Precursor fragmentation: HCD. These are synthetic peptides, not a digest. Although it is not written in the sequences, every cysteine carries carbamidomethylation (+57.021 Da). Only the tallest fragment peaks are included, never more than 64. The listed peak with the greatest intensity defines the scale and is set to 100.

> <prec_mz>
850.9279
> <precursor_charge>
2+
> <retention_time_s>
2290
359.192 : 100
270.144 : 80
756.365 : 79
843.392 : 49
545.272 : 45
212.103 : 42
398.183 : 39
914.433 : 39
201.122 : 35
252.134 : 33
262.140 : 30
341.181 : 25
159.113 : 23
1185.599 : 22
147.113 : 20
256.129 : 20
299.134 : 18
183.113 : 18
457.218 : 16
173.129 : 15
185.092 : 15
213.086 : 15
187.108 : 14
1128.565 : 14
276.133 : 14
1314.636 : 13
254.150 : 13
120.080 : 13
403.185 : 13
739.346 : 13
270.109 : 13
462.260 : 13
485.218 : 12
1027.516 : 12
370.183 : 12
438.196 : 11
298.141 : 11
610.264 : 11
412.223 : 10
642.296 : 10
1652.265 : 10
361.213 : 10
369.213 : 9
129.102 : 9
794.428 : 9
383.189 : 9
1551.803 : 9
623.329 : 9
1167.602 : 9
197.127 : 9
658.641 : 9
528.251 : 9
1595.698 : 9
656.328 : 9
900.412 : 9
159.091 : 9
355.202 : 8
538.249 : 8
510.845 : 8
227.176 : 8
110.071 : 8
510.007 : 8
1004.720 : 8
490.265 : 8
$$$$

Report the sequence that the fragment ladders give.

With a charge of 2+, the precursor at m/z 850.9279 amounts to 1699.841 Da as a neutral molecule.

y ladder, starting at 19.018 for water plus a proton, read from the C-terminus:
y1 147.113: +128.095 = K
y2 262.140: +115.027 = D
y3 359.192: +97.052 = P
y4 545.272: +186.080 = W
y6 756.365: +211.093 = a mass that would fit N + P
y7 843.392: +87.027 = S
y8 914.433: +71.041 = A
y9 1027.516: +113.083 = L/I
y10 1128.565: +101.049 = T
y11 1185.599: +57.034 = G
y12 1314.636: +129.037 = E
Difference between MH+ and the last y ion: 386.21 = a gap (residues unknown)

Result: (386.21 Da)EGTLAS(211.093 Da)WPDK, incomplete where a mass is shown. Any L could be I.

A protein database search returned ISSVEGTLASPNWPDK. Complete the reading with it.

- ISSV: calculated 386.217, observed 386.21
- PN: calculated 211.096, observed 211.093
Calculated mass 1699.842 Da; observed 1699.841 Da.

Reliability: confident
Peak annotations: 147.11 -> y1 | 262.14 -> y2 | 359.19 -> y3 | 545.27 -> y4 | 756.37 -> y6 | 843.39 -> y7 | 914.43 -> y8 | 1027.52 -> y9 | 1128.57 -> y10 | 1185.60 -> y11 | 1314.64 -> y12 | 201.12 -> b2 | 129.10 -> y1-H2O | 341.18 -> y3-H2O | 528.25 -> y4-NH3 | 642.30 -> y5-NH3 | 739.35 -> y6-NH3 | 183.11 -> b2-H2O | 270.14 -> b3-H2O | 369.21 -> b4-H2O | 656.33 -> b7-H2O | 173.13 -> a2 | 159.11 -> internal-SV-CO | 185.09 -> internal-SP | 187.11 -> internal-SV | 212.10 -> internal-PN | 213.09 -> internal-PD | 256.13 -> internal-ASP | 299.13 -> internal-SPN | 398.18 -> internal-PNW | 610.26 -> internal-PNWPD | 159.09 -> imm(W)